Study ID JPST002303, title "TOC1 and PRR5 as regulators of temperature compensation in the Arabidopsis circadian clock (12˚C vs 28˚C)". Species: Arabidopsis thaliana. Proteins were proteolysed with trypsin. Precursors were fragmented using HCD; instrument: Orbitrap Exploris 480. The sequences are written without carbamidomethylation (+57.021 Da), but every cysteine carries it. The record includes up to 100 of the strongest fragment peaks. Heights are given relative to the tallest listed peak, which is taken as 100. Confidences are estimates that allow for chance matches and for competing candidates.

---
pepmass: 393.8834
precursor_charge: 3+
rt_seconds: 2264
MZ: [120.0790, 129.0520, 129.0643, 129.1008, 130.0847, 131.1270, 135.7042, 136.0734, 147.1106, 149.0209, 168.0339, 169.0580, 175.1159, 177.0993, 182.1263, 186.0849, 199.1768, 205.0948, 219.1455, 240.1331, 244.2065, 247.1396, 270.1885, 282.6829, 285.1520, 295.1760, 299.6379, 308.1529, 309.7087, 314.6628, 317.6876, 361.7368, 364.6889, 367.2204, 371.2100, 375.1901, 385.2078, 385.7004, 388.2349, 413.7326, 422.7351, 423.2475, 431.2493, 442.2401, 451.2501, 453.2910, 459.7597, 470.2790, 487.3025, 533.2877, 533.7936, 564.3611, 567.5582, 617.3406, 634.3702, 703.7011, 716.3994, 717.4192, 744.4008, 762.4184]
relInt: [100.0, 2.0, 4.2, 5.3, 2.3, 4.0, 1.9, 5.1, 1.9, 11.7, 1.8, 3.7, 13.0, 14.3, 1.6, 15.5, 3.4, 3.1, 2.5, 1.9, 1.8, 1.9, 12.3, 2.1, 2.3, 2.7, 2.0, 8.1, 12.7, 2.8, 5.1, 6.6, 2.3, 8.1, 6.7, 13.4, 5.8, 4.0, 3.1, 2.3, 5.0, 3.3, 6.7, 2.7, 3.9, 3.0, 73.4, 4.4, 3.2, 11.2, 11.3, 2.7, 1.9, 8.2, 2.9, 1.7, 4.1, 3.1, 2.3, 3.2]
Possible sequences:
1. GGFGQVFVGRR: secure, 99%
PTMs: none | Formula: C53H82N18O13 | Mass error: -2.1 ppm | Share of listed intensity explained: 66% | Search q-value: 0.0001 | Precursor neutral mass: 1178.628 Da
Ions assigned:
imm F: 120.0790
y1: 175.1159
int GF-CO: 177.0993
int GQ: 186.0849
int GF: 205.0948
int VF-CO: 219.1455
int VF: 247.1396
int GQV: 285.1520
y5++: 317.6876
y6++: 367.2204
y3-NH3: 371.2100
y3: 388.2349
y7-NH3++: 422.7351
y7++: 431.2493
y8-NH3++: 451.2501
y8++: 459.7597
y4-NH3: 470.2790
y4: 487.3025
y9++: 533.2877
y9++ 13C: 533.7936
y5-NH3: 617.3406
y5: 634.3702